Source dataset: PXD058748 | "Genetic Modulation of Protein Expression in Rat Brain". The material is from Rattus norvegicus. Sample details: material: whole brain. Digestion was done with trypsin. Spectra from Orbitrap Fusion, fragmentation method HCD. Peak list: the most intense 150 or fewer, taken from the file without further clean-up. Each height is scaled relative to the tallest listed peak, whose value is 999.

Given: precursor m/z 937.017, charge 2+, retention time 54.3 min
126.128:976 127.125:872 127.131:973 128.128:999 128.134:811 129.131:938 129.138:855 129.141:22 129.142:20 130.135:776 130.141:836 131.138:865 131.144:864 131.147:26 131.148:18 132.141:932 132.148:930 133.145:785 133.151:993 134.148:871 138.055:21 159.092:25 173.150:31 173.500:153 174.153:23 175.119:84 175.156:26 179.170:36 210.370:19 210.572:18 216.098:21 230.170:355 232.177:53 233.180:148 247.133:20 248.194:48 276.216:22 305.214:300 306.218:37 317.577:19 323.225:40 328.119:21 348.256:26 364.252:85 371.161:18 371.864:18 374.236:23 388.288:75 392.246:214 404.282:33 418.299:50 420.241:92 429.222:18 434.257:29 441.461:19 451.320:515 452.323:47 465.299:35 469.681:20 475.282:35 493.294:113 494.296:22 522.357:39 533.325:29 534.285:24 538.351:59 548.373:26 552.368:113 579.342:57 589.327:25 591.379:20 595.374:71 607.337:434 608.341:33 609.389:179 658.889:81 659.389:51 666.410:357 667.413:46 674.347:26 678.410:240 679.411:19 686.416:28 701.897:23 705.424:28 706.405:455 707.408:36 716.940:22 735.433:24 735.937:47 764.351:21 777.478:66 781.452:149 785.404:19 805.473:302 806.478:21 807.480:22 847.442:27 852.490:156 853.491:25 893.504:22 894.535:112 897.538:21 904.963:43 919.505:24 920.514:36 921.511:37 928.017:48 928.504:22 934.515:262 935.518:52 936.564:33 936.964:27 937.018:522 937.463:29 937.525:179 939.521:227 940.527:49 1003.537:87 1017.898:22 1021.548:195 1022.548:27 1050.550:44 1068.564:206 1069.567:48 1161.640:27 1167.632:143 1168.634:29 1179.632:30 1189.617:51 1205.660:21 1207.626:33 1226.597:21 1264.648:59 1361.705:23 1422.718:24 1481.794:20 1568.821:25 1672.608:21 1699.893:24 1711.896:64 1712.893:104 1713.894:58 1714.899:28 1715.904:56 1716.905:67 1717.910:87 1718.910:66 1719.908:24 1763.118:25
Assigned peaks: 451.320 (y1 +K[+304.2071]) | 552.368 (y2 +T) | 609.389 (y3 +G) | 666.410 (y4 +G) | 852.490 (y5 +W) | 939.521 (y6 +S) | 1068.564 (y7 +E) | 1167.632 (y8 +V) | 1481.794 (y11 +TNV) | 392.246 (b1 +[+304.2071]-S) | 493.294 (b2 +T) | 607.337 (b3 +N) | 706.405 (b4 +V) | 805.473 (b5 +V) | 934.515 (b6 +E) | 1021.548 (b7 +S) | 1207.626 (b8 +W) | 1264.648 (b9 +G) | 1422.718 (b11 +GT) | 591.379 (y3-H2O) | 921.511 (y6-H2O) | 1050.550 (y7-H2O) | 475.282 (b2-H2O) | 589.327 (b3-H2O) | 1003.537 (b7-H2O) | 1189.617 (b8-H2O) | 364.252 (a1) | 465.299 (a2) | 579.342 (a3) | 678.410 (a4) | 777.478 (a5) | 1179.632 (a8) | 928.017 (p-H2O 2+) | 928.504 (p-NH3 2+) | 937.018 (p 2+) | 216.098 (internal TN) | 159.092 (immonium W) | 305.214 (tag ion) | 126.128 (tag reporter) | 127.125 (tag reporter) | 127.131 (tag reporter) | 128.128 (tag reporter) | 128.134 (tag reporter) | 129.131 (tag reporter) | 129.138 (tag reporter) | 129.141 (tag reporter) | 129.142 (tag reporter) | 130.135 (tag reporter) | 130.141 (tag reporter) | 131.138 (tag reporter) | 131.144 (tag reporter) | 131.147 (tag reporter) | 131.148 (tag reporter) | 132.141 (tag reporter) | 132.148 (tag reporter) | 133.145 (tag reporter) | 133.151 (tag reporter) | 134.148 (tag reporter) | 306.218 (tag ion 13C) | 452.323 (y1 13C) | 494.296 (b2 13C) | 608.341 (b3 13C) | 667.413 (y4 13C) | 679.411 (a4 13C) | 707.408 (b4 13C) | 806.478 (b5 13C) | 807.480 (b5 13C2) | 853.491 (y5 13C) | 935.518 (b6 13C) | 937.525 (p 2+ 13C) | 940.527 (y6 13C) | 1022.548 (b7 13C) | 1069.567 (y7 13C) | 1168.634 (y8 13C)
Sequence: [+304.2071]-STNVVESWGGTK[+304.2071]
Est. probability: 99%
Mods: a TMTpro tag on the N-terminus and a TMTpro tag on K12
Formula: C70[13C]14H135N17[15N]4O26
Explained intensity: 86%
Backbone bonds with an ion: 11 of 11
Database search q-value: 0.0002
Measured neutral mass: 1872.019 Da